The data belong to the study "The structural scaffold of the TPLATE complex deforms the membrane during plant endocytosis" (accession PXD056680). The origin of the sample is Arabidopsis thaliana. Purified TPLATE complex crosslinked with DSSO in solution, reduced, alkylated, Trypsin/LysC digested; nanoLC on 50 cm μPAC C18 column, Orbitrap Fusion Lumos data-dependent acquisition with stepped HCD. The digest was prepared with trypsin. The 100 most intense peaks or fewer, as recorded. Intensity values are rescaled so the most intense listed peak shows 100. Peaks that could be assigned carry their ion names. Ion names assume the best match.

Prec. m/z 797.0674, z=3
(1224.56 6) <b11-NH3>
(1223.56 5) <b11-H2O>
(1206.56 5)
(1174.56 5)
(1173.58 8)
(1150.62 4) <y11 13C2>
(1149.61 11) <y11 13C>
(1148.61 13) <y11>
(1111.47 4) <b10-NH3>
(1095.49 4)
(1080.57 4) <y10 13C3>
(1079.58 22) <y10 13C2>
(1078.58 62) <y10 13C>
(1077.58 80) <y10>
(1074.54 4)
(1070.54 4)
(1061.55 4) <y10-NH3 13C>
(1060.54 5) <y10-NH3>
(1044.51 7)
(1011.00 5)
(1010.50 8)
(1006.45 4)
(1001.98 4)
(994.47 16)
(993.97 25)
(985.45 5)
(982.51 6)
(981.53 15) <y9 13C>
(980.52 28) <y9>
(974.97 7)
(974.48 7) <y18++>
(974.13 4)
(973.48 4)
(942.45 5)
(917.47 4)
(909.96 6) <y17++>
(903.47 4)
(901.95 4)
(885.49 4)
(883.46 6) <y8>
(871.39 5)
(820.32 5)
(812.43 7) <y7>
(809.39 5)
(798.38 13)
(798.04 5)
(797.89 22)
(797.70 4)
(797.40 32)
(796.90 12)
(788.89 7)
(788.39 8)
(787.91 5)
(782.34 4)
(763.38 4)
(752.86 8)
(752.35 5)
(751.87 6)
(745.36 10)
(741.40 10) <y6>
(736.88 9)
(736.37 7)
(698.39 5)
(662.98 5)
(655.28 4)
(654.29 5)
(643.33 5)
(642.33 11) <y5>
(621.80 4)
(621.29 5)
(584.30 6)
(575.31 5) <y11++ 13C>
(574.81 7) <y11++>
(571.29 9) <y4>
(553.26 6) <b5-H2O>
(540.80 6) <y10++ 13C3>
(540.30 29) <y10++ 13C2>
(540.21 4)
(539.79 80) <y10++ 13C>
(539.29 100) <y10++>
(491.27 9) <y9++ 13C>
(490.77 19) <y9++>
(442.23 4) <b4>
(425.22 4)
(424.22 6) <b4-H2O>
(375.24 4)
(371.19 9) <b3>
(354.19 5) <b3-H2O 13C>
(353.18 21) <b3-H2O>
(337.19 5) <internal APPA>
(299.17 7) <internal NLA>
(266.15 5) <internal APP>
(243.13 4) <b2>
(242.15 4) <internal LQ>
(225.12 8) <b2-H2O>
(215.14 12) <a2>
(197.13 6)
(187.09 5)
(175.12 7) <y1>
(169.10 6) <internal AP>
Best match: ELQAEQNNSNLAPPAAVATH[Carbamidomethyl]TR
Posterior probability: 90%
Next best: none found
Mods: carbamidomethylation on H20
Formula: C99H161N33O36
Precursor error: +0.9 ppm
Matched intensity: 64%
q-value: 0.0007
Residues whose order the peaks leave open: E1-L2, Q6-L11, T19-T21